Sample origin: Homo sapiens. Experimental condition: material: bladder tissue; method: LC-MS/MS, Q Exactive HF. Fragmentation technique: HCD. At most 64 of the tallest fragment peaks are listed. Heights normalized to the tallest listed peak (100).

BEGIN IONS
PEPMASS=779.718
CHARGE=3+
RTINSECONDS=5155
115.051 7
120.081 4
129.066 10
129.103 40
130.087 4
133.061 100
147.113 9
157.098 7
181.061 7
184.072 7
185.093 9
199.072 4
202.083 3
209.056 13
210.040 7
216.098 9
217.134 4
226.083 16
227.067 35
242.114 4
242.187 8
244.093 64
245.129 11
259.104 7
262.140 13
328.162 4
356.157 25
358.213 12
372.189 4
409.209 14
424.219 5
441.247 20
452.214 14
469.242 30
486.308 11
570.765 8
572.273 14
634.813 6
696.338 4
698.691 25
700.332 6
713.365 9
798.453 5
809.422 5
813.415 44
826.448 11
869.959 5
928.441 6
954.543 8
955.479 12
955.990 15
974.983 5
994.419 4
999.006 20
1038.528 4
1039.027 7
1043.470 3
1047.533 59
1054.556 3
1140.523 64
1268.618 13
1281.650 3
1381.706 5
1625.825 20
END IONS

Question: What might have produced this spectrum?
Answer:
1) DQPSGNLPFLKPDDIQYFDK - 99%

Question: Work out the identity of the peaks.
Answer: b2 at 244.093; y9 at 1140.523; y18^2 at 1047.533; y6 at 813.415; y1-H2O at 129.103; b2-NH3 at 227.067; int PSGNL at 469.242; y18^3 at 698.691; int PSGN at 356.157; y17^2 at 999.006; y13 at 1625.825; b2-H2O at 226.083; y3 at 409.209; y4 at 572.273; y2 at 262.140; y10 at 1268.618; int LPF at 358.213; int PFLK at 486.308; int PF at 245.129; a2 at 216.098; y1 at 147.113; int PS at 185.093; int LK at 242.187; y9^2 at 570.765; int SGN at 259.104; int PS-CO at 157.098; y18-NH3^2 at 1039.027; y7 at 928.441; y5 at 700.332; y10^2 at 634.813; y11 at 1381.706; y14^2 at 869.959; immonium F at 120.081; int PF-CO at 217.134; int PSG at 242.114; int SGNL at 372.189; y1-NH3 at 130.087; y8 at 1043.470